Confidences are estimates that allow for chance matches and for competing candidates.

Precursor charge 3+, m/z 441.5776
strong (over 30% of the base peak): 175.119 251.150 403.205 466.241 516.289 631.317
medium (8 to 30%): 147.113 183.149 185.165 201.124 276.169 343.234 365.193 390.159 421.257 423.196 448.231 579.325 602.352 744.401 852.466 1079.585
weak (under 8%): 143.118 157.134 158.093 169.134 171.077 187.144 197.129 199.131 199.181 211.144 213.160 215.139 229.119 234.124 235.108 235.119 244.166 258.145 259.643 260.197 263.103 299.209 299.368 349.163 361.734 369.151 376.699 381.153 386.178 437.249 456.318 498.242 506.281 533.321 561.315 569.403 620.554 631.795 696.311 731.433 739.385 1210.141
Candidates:
* LHNTIIDINNR (firm, 99%)
Mods: none | Calculated monoisotopic mass: 1321.7102 Da | Precursor mass error: +0.5 ppm | Share of listed intensity explained: 57% | Bonds covered: 8 of 10 | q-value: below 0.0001 | Source protein: Structural maintenance of chromosomes protein 4 (Smc4, Q8CG47) | Location: 885-895 | Observed mass: 1321.711 Da | Stretches of unproven order: L1-H2
Labelled peaks:
ion	m/z
y5	631.317
b4	466.241
y4	516.289
y3	403.205
y1	175.119
b2	251.150
b5	579.325
y6	744.401
b4-H2O	448.231
b3	365.193
internal ID-CO	201.124
internal TI-CO	187.144
internal ID	229.119
y1-NH3	158.093
internal TI	215.139
b5-H2O	561.315
internal TI-H2O	197.129
y3-NH3	386.178

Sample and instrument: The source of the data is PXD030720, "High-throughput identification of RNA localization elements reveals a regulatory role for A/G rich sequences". Organism of origin: Mus musculus. Sample conditions: material: RNA pull-down eluate from differentiated neuronal cell lysate; extract: desthiobiotinylated RNA affinity purification. The protein sample was treated with trypsin for digestion. Data were collected on Q Exactive HF. The software merged each recognised isotope cluster into one peak at charge 1.